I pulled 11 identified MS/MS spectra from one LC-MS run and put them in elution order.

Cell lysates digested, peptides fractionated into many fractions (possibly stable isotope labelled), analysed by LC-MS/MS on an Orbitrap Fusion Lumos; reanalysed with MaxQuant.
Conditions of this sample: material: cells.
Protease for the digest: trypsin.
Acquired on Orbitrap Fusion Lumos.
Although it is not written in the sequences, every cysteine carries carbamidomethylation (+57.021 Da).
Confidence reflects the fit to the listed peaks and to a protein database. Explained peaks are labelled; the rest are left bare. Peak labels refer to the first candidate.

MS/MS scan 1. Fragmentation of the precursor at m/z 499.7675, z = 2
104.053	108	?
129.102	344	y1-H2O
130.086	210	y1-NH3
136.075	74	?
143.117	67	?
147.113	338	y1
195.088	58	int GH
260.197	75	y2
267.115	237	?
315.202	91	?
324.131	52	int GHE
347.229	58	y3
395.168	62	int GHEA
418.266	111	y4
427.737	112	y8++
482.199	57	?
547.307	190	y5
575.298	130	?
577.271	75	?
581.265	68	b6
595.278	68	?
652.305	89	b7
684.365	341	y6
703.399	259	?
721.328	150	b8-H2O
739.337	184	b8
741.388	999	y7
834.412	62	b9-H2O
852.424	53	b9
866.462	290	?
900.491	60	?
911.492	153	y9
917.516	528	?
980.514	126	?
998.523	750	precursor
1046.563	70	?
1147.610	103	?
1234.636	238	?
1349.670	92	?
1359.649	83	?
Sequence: SGIGHEASLK
How sure: very strong, 99%
Molecular formula: C42H71N13O15 | Theoretical neutral mass: 997.5193 Da | Precursor error: +1.2 ppm | Matched intensity: 62%

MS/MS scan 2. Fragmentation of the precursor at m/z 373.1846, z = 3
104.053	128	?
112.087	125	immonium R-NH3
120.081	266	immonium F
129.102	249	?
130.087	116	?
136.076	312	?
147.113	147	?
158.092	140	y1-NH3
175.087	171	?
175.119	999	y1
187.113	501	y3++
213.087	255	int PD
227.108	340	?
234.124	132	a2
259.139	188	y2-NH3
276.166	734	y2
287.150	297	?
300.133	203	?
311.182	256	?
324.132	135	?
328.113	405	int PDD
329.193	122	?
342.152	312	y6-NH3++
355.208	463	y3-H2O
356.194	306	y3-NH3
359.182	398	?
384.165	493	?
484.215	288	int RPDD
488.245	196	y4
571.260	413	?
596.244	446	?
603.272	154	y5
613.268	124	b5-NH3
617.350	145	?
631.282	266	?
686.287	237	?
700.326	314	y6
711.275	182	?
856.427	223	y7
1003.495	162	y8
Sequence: NFRPDDPTR
How sure: very strong, 99%
Molecular formula: C47H72N16O16 | Theoretical neutral mass: 1116.5312 Da | Precursor error: +0.7 ppm | Matched intensity: 55%

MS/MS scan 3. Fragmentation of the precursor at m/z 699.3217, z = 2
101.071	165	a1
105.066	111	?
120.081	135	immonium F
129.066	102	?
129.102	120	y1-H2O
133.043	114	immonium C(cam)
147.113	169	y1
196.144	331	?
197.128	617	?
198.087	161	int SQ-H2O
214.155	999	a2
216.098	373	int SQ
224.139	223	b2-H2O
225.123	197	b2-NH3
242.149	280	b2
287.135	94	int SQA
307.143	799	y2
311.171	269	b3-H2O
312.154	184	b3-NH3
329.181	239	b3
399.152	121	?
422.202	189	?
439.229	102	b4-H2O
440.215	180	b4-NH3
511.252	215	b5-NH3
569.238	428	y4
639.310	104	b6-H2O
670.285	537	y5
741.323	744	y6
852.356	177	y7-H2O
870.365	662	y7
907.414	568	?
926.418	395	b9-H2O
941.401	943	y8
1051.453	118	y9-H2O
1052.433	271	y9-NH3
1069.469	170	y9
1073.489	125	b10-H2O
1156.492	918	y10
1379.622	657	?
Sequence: QLSQAEATDFCK
How sure: very strong, 99%
Molecular formula: C58H92N16O22S | Theoretical neutral mass: 1396.6293 Da | Precursor error: -0.3 ppm | Matched intensity: 80%

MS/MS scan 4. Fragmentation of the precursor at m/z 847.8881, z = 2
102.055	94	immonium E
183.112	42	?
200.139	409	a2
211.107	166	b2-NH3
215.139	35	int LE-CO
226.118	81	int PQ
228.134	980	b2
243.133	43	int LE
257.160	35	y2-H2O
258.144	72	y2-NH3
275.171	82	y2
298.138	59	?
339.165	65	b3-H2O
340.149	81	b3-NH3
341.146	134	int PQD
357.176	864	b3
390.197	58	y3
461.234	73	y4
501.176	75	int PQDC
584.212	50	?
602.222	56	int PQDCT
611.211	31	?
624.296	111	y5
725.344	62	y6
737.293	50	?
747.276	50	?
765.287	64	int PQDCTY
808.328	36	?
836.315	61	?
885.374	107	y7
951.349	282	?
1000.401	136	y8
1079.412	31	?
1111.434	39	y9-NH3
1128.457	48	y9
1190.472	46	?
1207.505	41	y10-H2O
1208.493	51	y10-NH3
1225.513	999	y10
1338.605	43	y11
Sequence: NLEIPQDCTYADQK
How sure: very strong, 99%
Molecular formula: C71H111N19O27S | Theoretical neutral mass: 1693.7618 Da | Precursor error: -0.1 ppm | Matched intensity: 87%

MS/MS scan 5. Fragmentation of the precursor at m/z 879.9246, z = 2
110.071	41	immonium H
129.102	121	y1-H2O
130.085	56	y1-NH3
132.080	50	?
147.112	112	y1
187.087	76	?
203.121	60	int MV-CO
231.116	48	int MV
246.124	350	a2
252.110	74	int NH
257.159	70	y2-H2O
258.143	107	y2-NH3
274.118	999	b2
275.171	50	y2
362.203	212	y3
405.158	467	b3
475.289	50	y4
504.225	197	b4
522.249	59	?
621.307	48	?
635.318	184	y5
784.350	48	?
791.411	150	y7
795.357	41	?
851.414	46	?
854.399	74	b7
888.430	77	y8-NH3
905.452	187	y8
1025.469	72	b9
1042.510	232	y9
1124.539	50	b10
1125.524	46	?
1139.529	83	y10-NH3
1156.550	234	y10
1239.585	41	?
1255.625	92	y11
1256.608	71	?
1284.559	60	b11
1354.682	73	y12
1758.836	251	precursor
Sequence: SWMVVNHNGVCLSQK
How sure: very strong, 99%
Molecular formula: C75H119N23O22S2 | Theoretical neutral mass: 1757.8341 Da | Precursor error: +0.3 ppm | Matched intensity: 90%

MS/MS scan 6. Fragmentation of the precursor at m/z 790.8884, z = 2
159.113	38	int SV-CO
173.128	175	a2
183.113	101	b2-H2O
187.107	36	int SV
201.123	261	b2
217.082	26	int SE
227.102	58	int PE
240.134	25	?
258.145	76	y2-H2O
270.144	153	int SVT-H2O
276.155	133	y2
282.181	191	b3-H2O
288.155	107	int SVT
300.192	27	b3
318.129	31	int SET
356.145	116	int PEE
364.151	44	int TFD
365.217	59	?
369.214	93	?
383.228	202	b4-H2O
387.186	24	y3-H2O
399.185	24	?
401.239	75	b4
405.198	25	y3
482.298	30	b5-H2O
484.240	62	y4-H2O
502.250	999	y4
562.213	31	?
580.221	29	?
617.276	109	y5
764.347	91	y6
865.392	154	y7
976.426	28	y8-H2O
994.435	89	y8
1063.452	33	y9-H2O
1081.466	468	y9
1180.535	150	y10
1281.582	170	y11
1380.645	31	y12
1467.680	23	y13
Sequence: ISVTVSETFDPEEK
How sure: very strong, 99%
Molecular formula: C69H109N15O27 | Theoretical neutral mass: 1579.7617 Da | Precursor error: +0.3 ppm | Matched intensity: 94%

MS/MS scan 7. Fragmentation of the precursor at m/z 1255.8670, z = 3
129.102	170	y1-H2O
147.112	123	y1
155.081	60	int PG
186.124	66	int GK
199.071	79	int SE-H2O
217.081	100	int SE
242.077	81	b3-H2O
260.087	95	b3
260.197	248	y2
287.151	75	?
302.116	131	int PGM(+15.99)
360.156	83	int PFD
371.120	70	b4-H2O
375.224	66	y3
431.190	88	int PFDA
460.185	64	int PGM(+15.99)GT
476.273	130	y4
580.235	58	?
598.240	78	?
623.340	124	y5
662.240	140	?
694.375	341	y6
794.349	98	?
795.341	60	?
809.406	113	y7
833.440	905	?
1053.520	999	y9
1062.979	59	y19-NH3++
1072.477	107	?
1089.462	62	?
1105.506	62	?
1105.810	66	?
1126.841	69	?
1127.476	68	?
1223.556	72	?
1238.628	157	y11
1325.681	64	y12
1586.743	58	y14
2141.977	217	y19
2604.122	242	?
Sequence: GDSEPGM(+15.99)GTSDLGTSESPAEEETCSGKPFDAFTDLK
How sure: strong, 90%
Molecular formula: C155H237N39O66S2 | Theoretical neutral mass: 3764.5829 Da | Precursor error: -1.0 ppm | Matched intensity: 64%

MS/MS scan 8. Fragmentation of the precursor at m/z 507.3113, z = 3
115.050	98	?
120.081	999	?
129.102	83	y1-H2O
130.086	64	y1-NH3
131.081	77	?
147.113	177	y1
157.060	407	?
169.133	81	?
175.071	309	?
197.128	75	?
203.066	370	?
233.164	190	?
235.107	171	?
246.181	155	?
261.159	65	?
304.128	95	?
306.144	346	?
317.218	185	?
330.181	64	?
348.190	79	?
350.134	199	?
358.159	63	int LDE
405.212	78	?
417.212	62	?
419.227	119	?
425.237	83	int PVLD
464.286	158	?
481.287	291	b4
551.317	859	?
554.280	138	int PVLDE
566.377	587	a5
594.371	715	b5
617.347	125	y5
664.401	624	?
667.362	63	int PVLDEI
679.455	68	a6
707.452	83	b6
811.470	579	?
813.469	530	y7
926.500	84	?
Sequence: LRPNIIPVLDEIK
How sure: strong, 90%
Molecular formula: C70H122N18O19 | Theoretical neutral mass: 1518.9134 Da | Precursor error: -0.8 ppm | Matched intensity: 32%

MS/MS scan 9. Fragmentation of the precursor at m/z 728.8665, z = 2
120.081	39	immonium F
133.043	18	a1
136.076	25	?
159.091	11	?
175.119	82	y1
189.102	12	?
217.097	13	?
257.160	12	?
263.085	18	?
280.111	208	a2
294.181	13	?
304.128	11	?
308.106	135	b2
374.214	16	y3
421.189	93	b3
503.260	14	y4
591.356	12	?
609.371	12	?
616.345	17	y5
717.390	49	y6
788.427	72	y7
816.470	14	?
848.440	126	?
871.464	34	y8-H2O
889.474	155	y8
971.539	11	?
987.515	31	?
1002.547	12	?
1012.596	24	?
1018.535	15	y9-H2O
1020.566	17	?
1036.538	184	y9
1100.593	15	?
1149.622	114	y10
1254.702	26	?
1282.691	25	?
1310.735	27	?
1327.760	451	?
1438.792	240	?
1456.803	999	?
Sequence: CFLFTATLEQAR
How sure: very strong, 99%
Molecular formula: C65H101N17O19S | Theoretical neutral mass: 1455.7180 Da | Precursor error: +0.3 ppm | Matched intensity: 37%

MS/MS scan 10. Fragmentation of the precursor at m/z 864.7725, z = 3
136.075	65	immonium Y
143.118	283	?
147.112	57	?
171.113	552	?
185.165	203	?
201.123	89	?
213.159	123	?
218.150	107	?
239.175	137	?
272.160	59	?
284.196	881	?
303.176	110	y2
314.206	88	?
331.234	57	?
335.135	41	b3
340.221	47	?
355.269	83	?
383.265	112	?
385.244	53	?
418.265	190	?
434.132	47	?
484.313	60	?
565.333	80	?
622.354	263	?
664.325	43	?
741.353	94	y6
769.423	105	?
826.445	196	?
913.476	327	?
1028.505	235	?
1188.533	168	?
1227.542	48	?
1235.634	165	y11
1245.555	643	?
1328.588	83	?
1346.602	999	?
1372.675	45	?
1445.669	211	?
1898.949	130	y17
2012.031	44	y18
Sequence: YNGFVLPCLGVHPVQGLPPEDQR
How sure: strong, 90%
Molecular formula: C117H178N32O33S | Theoretical neutral mass: 2591.2955 Da | Precursor error: +0.1 ppm | Matched intensity: 9%
Probably co-isolated: AVLVTGCDSGFGFSLAK [z=2] - y1 147.112, b2 171.113, y2 218.150, b3 284.196, y3 331.234, b4 383.265, y4 418.265, b5 484.313, y5 565.333, y6 622.354, y7 769.423, y8 826.445, y9 913.476, y10 1028.505, y11 1188.533, y12 1245.555, y13 1346.602, y14 1445.669

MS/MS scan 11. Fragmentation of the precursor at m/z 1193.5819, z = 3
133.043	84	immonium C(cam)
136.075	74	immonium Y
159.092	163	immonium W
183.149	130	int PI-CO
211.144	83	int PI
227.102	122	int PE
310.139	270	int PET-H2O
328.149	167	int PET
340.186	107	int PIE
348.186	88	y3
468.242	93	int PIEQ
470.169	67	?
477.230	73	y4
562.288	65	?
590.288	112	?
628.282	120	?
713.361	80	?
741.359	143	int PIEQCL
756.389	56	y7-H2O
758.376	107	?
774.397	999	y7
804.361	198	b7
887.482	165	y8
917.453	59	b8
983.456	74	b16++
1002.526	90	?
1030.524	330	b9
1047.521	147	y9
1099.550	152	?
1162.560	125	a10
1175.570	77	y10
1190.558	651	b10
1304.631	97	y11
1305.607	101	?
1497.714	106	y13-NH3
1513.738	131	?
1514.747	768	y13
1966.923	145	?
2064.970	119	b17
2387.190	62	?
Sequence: GQYRPSDLLCPETYVWVPIEQCLPSLENSK
How sure: strong, 90%
Molecular formula: C159H244N40O50S2 | Theoretical neutral mass: 3577.7221 Da | Precursor error: +0.5 ppm | Matched intensity: 82%